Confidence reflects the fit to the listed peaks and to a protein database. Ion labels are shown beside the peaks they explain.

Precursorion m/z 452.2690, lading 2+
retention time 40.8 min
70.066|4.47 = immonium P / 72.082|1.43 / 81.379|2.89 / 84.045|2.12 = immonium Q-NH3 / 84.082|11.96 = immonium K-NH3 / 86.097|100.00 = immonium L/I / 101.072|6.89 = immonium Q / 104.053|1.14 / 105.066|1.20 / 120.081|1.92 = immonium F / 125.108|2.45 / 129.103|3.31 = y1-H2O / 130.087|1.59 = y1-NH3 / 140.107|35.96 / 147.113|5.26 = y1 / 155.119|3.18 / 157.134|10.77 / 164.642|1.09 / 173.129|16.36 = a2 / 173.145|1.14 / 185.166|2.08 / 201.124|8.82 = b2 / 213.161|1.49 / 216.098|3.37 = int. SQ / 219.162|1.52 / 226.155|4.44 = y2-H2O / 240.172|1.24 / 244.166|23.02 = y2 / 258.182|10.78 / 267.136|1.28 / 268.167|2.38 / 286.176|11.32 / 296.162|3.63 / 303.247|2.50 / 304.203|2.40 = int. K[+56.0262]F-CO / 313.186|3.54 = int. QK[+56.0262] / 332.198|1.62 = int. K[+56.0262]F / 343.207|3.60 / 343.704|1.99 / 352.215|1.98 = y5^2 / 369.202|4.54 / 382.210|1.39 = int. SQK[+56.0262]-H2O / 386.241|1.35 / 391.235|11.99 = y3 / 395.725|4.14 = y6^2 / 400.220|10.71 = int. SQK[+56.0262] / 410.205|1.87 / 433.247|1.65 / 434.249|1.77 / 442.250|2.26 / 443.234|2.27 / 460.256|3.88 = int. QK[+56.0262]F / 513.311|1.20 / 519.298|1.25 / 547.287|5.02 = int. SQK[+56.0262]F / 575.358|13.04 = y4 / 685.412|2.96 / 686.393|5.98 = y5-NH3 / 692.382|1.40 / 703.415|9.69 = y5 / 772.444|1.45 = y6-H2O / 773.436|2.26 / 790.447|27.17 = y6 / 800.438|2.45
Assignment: LSQK[+56.0262]FPK
Estimated confidence: 90%
Elemental formula: C43H70N10O11; Theoretical neutral mass: 902.5226 Da; Explained intensity: 69%; Bonds covered: 6 of 6

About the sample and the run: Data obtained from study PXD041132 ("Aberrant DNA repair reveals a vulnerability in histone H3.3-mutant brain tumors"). Biological source: Homo sapiens. Proteins were digested with trypsin. Fragmentation was carried out by HCD, with Q Exactive HF as the instrument.